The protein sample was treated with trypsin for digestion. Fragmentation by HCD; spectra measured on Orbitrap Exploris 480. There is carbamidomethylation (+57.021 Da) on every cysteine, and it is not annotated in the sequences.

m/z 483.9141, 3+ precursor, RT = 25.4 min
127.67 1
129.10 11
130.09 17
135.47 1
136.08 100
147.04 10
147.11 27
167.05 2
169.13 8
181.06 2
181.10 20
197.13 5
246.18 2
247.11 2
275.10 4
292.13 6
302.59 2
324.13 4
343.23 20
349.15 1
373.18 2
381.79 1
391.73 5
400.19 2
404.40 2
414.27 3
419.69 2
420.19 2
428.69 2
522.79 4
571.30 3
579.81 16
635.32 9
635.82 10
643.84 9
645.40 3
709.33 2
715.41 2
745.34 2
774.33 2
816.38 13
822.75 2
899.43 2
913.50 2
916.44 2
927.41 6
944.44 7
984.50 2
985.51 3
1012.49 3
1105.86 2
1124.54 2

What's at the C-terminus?
It is lysine (K).

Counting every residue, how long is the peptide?
12 residues long.

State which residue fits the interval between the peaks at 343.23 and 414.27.
Gap of 71.04 observed, consistent with residue mass 71.04 for alanine (A).

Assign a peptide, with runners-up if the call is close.
YQNMRQNTAPVK
Probability: 0.99

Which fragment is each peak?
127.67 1 ?
129.10 11 y1-H2O
130.09 17 y1-NH3
135.47 1 ?
136.08 100 imm(Y)
147.04 10 ?
147.11 27 y1
167.05 2 ?
169.13 8 internal PV-CO
181.06 2 ?
181.10 20 ?
197.13 5 internal PV
246.18 2 y2
247.11 2 ?
275.10 4 b2-NH3
292.13 6 b2
302.59 2 ?
324.13 4 ?
343.23 20 y3
349.15 1 ?
373.18 2 ?
381.79 1 ?
391.73 5 ?
400.19 2 ?
404.40 2 ?
414.27 3 y4
419.69 2 ?
420.19 2 ?
428.69 2 ?
522.79 4 y9++
571.30 3 y10-NH3++
579.81 16 y10++
635.32 9 y11-NH3++
635.82 10 y11-NH3++ isotope
643.84 9 y11++
645.40 3 ?
709.33 2 ?
715.41 2 ?
745.34 2 ?
774.33 2 ?
816.38 13 ?
822.75 2 ?
899.43 2 ?
913.50 2 ?
916.44 2 ?
927.41 6 ?
944.44 7 ?
984.50 2 ?
985.51 3 ?
1012.49 3 ?
1105.86 2 ?
1124.54 2 ?